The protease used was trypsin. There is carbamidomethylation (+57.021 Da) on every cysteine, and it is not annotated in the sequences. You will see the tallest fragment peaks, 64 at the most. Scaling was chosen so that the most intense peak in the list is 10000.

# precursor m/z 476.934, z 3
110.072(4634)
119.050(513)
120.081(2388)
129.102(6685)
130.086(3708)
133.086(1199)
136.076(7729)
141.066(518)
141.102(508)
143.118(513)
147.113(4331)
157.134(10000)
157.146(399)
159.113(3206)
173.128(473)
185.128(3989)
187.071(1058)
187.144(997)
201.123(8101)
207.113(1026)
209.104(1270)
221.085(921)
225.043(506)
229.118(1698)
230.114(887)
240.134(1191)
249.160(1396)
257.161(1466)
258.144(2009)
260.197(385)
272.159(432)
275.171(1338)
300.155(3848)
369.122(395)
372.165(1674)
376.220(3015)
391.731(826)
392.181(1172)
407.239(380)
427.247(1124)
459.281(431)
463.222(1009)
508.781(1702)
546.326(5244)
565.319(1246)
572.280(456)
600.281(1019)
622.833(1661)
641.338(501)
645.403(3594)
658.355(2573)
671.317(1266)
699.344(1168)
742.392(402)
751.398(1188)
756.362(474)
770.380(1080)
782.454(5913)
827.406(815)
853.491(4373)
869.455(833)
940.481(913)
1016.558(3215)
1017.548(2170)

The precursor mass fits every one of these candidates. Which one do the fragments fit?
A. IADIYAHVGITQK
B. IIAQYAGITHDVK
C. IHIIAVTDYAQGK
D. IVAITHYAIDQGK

A; IADIYAHVGITQK.

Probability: 0.99
Annotated peaks: {"a2": 157.134, "int DI-28": 201.123, "imm. Y": 136.076, "y1-18": 129.102, "y7": 782.454, "y5": 546.326, "imm. H": 110.072, "y8": 853.491, "y1": 147.113, "b2": 185.128, "b3": 300.155, "y1-17": 130.086, "y6": 645.403, "y9": 1016.558, "y3": 376.220, "y12(2+)": 658.355, "y2-17": 258.144, "y9(2+)": 508.781, "int DI": 229.118, "int YAH": 372.165, "y11(2+)": 622.833, "y2-18": 257.161, "y2": 275.171, "int AH": 209.104, "y10(2+)": 565.319, "int DIY": 392.181, "y8(2+)": 427.247, "int AD": 187.071, "int ADIY": 463.222, "b9": 940.481, "int TQ": 230.114, "y7(2+)": 391.731, "a3": 272.159, "int HVGI": 407.239}